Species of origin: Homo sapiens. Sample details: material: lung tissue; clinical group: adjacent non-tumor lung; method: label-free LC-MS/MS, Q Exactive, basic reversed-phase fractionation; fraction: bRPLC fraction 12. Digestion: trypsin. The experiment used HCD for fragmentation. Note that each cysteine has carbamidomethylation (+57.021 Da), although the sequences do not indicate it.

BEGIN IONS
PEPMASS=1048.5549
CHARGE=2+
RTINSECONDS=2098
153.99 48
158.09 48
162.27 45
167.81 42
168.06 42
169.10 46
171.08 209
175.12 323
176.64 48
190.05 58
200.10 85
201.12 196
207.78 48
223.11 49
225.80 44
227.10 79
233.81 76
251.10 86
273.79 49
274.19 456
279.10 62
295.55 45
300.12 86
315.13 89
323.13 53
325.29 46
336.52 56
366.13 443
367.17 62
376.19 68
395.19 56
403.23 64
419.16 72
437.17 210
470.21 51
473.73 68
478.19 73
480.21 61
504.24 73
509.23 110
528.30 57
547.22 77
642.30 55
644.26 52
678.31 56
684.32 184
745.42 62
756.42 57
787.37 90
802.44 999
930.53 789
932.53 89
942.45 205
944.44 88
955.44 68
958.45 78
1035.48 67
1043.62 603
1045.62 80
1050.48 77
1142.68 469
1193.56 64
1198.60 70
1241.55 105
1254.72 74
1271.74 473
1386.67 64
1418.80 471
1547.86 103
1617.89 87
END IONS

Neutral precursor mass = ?
2095.095 Da = 2 × (m/z − 1.00728).

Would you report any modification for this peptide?
None.

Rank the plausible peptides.
ISYDAQFEVIKGQTIEVR, confident

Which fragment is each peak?
y1 +R = 175.12, y2 +V = 274.19, y3 +E = 403.23, y6 +QTI = 745.42, y7 +G = 802.44, y8 +K = 930.53, y9 +I = 1043.62, y10 +V = 1142.68, y11 +E = 1271.74, y12 +F = 1418.80, y14 +AQ = 1617.89, b2 +IS = 201.12, b6 = 678.31, y1-NH3 = 158.09, b9-H2O = 1035.48, int(AQ) = 200.10, int(SY-CO) = 223.11, int(SY) = 251.10, int(YD) = 279.10, int(DAQ) = 315.13, int(SYD) = 366.13, int(SYDA) = 437.17, int(YDAQ) = 478.19, int(QFEV) = 504.24

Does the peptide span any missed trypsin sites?
1 altogether: after K11.